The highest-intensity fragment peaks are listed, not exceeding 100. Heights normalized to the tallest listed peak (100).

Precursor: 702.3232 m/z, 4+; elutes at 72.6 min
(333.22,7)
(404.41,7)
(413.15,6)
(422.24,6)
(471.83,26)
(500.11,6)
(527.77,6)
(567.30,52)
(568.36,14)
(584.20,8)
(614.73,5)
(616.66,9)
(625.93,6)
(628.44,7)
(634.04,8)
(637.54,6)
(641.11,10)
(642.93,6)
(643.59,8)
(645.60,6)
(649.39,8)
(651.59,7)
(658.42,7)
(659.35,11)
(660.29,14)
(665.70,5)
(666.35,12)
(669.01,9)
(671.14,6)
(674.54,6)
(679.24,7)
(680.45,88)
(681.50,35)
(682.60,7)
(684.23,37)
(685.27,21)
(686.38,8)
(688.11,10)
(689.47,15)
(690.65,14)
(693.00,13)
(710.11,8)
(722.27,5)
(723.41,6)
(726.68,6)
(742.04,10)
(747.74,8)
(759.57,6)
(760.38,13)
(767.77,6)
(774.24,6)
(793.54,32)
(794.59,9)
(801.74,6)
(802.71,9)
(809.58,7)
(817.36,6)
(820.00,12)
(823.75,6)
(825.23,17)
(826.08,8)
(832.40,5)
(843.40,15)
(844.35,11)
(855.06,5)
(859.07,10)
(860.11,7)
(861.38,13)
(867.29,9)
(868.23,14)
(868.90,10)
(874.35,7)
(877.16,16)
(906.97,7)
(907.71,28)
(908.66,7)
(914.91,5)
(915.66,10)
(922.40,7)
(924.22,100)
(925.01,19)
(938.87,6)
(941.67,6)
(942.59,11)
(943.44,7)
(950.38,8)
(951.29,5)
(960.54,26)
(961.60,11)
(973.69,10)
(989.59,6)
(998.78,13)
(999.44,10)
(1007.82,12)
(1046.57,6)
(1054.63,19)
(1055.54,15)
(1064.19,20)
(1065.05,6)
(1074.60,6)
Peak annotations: 333.22 y3; 404.41 y4; 567.30 y5; 568.36 y5 13C; 659.35 b6; 669.01 b12^2; 680.45 y6; 681.50 y6 13C; 760.38 b7; 793.54 y7; 794.59 y7 13C; 809.58 y14^2; 843.40 b8-H2O; 861.38 b8; 877.16 b16^2; 907.71 y8; 908.66 y8 13C; 924.22 y16^2; 950.38 b17^2; 960.54 b9; 961.60 b9 13C; 973.69 y17^2; 1054.63 y9; 1055.54 y9 13C; 1064.19 b19^2
Call: VSNQDDTTVNDM(ox)SEEAFNIIYASVK - 99%
Molecular formula: C118H184N30O47S | Precursor mass error: -0.5 ppm | Intensity explained: 46% | Bond coverage: 13 of 24 | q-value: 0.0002 | Measured neutral mass: 2805.264 Da

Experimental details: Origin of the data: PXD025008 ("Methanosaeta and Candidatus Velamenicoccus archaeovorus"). Proteolysis: trypsin. Instrument = LTQ Orbitrap Velos; fragmentation = CID. Fragment tolerance: 0.5 m/z.